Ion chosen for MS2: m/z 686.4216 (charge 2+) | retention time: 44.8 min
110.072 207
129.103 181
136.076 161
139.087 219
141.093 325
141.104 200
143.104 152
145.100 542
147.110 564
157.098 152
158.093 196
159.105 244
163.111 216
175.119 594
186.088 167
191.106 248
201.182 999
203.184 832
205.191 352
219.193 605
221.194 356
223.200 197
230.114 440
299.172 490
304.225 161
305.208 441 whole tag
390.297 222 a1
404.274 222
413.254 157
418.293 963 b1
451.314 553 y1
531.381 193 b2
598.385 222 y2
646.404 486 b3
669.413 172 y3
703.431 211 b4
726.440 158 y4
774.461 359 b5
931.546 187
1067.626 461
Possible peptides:
1. [iTRAQ8plex]-LLDGAFK[iTRAQ8plex] - 99%
Theoretical neutral mass: 1370.8383 Da
Error: -7.0 ppm
Explained intensity: 29%
Backbone bonds with an ion: 6 of 6
Order not fixed by the main ion series: none

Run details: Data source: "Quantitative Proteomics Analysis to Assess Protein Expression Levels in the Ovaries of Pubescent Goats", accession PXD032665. Sampled organism(s): Capra hircus. The sample: strain: Anhui white goat; material: ovary; itraq mix: prepubertal and pubertal ovaries. Protease: trypsin. Which instrument? Q Exactive HF.